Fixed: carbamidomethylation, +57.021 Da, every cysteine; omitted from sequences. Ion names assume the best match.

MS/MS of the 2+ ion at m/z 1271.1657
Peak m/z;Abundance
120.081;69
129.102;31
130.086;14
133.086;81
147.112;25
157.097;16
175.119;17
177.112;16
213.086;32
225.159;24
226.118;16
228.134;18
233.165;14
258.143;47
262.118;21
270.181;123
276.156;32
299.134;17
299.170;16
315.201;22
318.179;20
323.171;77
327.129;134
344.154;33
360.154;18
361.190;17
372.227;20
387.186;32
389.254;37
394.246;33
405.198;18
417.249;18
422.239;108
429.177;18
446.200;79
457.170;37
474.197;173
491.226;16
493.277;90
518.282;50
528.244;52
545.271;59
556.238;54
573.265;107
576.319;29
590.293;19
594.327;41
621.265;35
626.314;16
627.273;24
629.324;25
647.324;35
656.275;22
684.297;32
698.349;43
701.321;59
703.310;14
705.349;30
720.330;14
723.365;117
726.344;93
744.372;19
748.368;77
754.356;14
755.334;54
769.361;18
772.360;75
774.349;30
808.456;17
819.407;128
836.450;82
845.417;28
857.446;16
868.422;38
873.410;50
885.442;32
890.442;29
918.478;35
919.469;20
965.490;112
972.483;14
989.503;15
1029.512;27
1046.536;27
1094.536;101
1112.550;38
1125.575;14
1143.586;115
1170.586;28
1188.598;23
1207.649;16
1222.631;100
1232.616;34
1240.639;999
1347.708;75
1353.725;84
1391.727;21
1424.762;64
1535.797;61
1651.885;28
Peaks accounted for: y11 (1240.639), internal FPDN (474.197), internal PDN (327.129), y7 (819.407), b3 (270.181), y10 (1143.586), internal PPQV (422.239), internal PDNFV (573.265), y11-18 (1222.631), b7-17 (726.344), internal PPQVA (493.277), y12 (1353.725), y6 (748.368), internal PPQ (323.171), immonium F (120.081), y13 (1424.762), y14-17 (1535.797), internal PDNFVQ (701.321), b8-17 (873.410), y4 (518.282), y2-18 (258.143), internal PPQVAT (594.327), a4 (389.254), y5 (647.324), y8 (918.478), internal PD (213.086), y3-18 (387.186), y2 (276.156), a2 (129.102), b8 (890.442), b11-18 (1170.586), y15 (1651.885), y9 (1046.536), y9-17 (1029.512), y1 (147.112), b6 (629.324), b11 (1188.598), internal NF (262.118), internal GLF (318.179), y3 (405.198), b4 (417.249), internal FPD (360.154), internal VQ (228.134), internal PQ (226.118), internal VQA (299.170), b2 (157.097), internal PQVATE (626.314), b9 (989.503), b9-17 (972.483), y1-17 (130.086), y10-18 (1125.575)
Possible peptides: {"VGLFPDNFVQALPPQVATELEEK": "99%"}
Mods: none
Precursor mass error: +0.2 ppm
Matched intensity: 66%
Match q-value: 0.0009
Observed mass: 2540.317 Da
Order not fixed by the main ion series: V1-G2, P5-D6, N7-F8

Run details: The study's record names Spodoptera frugiperda and Trichoplusia ni. Experimental condition: strain: Sf21; material: cells; extract: tryptic peptides, high pH reversed-phase prefractionated; method: MaxQuant Andromeda peak list, HCD FTMS. The sample was digested using trypsin. Processing: isotope clusters collapsed and converted to charge 1; other peaks left as measured.